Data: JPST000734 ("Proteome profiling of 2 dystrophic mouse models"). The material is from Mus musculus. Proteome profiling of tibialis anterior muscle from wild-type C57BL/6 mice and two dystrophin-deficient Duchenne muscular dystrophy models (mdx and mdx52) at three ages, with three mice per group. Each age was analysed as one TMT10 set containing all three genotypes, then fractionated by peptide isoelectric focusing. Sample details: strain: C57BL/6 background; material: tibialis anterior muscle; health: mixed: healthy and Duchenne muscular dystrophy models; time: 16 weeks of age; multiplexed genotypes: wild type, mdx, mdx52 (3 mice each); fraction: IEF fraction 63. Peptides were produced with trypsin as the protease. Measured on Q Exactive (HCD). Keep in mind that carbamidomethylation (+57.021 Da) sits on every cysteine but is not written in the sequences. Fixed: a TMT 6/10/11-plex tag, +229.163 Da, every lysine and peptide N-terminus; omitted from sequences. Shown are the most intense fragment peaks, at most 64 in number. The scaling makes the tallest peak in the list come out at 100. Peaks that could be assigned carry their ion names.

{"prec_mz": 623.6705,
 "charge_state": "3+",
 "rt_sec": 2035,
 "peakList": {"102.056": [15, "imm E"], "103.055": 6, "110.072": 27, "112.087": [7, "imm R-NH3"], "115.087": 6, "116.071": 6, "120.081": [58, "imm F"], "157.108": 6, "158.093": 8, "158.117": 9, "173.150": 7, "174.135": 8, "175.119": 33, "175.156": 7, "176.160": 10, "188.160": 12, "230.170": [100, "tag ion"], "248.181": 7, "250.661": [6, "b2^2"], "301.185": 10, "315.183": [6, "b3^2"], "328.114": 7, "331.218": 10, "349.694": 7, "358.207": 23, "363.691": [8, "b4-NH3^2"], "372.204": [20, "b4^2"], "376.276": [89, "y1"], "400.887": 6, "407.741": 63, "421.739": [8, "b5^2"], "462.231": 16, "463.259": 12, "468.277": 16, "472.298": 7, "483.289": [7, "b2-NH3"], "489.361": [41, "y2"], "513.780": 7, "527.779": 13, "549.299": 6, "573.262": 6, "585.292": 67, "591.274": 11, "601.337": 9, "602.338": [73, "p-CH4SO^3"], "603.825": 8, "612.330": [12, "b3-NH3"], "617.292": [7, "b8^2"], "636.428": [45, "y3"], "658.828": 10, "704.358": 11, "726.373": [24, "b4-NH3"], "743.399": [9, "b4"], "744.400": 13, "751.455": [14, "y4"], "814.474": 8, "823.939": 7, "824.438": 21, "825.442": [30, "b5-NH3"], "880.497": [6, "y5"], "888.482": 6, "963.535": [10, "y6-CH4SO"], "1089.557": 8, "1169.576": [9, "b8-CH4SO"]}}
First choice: NRENVM[Oxidation]EDFLK (0.99)
Molecular formula: C75[13C]8H135N19[15N]2O25S
Error: +1.5 ppm
Source protein: 6-phosphofructo-2-kinase/fructose-2,6-bisphosphatase 2 (Pfkfb2, P70265)
Residues: 185-195
Protein's organism: Mus musculus
Precursor neutral mass: 1867.990 Da
Order not shown by the fragments: N1-R2